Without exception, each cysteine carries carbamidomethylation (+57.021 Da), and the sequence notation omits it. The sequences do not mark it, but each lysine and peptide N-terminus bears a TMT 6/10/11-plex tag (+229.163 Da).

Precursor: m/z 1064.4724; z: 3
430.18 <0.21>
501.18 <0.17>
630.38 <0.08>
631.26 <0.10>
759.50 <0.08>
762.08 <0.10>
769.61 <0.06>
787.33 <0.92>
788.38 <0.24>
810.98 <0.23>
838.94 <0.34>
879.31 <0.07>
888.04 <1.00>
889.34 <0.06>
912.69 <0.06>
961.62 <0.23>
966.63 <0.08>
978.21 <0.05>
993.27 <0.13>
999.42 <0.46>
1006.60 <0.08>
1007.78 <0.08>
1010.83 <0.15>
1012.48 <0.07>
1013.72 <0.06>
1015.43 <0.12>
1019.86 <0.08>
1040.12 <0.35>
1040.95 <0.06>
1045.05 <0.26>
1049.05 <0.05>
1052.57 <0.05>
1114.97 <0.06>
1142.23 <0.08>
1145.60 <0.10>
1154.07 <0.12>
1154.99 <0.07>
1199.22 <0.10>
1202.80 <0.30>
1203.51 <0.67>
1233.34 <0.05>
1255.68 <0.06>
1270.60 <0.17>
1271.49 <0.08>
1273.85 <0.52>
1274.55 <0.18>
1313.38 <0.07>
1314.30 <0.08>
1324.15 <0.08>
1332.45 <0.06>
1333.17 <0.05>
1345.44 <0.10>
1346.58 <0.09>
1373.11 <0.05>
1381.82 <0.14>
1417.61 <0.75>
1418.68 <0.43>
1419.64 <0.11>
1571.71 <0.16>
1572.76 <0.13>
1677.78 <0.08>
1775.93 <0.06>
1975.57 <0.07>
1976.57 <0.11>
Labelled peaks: {"y4": 430.18, "y5 +A": 501.18, "y6 +E": 630.38, "y12": 1313.38, "y15²⁺ +PPL": 810.98, "y16 +G": 1677.78, "y17²⁺ +P": 888.04, "y18²⁺ +M[Oxidation]": 961.62, "y22²⁺": 1202.80, "b5": 787.33, "b7 +PQ": 1012.48, "b9 +EE": 1270.60, "b10 +M[Oxidation]": 1417.61, "b12 +PG": 1571.71, "b17²⁺": 1040.12, "b23²⁺": 1381.82, "y17-H3PO4²⁺": 838.94, "y18-H3PO4²⁺": 912.69, "y21-H2O²⁺": 1145.60, "y22-H3PO4²⁺": 1154.07, "b23-H3PO4²⁺": 1332.45, "y7 or a5": 759.50, "y15-H3PO4²⁺ or y14²⁺": 762.08, "b5 iso1": 788.38, "b9 iso1": 1271.49, "b10 iso1": 1418.68, "b12 iso1": 1572.76}
Suggested sequence: MPETVPQEEM[Oxidation]PGPPLNSES[Phospho]GEEAPTGR
Confidence: moderate, 80%
Other candidates: MPETVPQEEM[Oxidation]PGPPLNS[Phospho]ESGEEAPTGR [very weak, 20%]
Same sequence; the site is what is uncertain.
Source protein: DNA-directed RNA polymerase I subunit RPA34 (POLR1G, O15446); Protein positions: 472-498

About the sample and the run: The sample originates from Homo sapiens. Conditions of this sample: strain: HEK293T; material: cells; extract: phosphopeptide enrichment (Fe-NTA); fraction: 3. Protein cleavage by trypsin. Acquisition: CID on Orbitrap Fusion Lumos. Fragments were measured at unit resolution, so match them within 0.5 m/z.